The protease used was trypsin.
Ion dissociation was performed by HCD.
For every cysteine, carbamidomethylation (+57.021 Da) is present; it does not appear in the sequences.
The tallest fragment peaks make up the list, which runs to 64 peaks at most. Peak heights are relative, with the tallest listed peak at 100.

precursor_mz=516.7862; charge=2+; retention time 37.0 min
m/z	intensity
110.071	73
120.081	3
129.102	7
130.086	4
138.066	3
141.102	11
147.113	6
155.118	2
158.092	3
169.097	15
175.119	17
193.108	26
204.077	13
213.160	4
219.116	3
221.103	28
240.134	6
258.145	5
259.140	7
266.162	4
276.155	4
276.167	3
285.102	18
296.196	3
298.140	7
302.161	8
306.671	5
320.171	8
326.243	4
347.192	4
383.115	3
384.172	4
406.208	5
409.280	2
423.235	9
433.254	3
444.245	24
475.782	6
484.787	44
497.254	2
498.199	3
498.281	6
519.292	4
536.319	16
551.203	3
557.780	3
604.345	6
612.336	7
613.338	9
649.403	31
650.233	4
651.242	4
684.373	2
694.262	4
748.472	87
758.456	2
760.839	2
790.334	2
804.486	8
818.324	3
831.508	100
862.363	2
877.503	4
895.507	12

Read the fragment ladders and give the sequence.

Given a precursor m/z of 516.7862 and a charge of 2+, the neutral mass equals 1031.558 Da.

The y-ion series, read from the C-terminus, with a start of 19.018 (water plus a proton):
y1 175.119: +156.101 = R
y2 276.167: +101.048 = T
y3 423.235: +147.068 = F
y4 536.319: +113.084 = L/I
y5 649.403: +113.084 = L/I
y6 748.472: +99.069 = V
y7 895.507: +147.035 = M(+15.99)
How far from the last y ion to MH+? 137.06 = H

b series read N-terminus first; origin at a proton (1.007):
b2 285.102: +284.095 = a gap consistent with H + M(+15.99)
b3 384.172: +99.070 = V
b4 497.254: +113.082 = L/I

Peptide: HM[Oxidation]VILFTR | calculated mass: 1031.559 Da. The masses do not tell L from I, so that choice is not read from the ladders.

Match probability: 99%
Fragment matches: y1 (175.12), y2 (276.17), y3 (423.24), y4 (536.32), y5 (649.40), y6 (748.47), y7 (895.51), b2 (285.10), b3 (384.17), b4 (497.25), y1-NH3 (158.09), y2-NH3 (259.14), y3-NH3 (406.21), y4-NH3 (519.29), y7-CH4SO (831.51), y7-H2O (877.50), b2-CH4SO (221.10), b3-CH4SO (320.17), b4-CH4SO (433.25), parent-CH4SO^2+ (484.79), internal VI (213.16), internal VIL (326.24), imm H (110.07), imm F (120.08)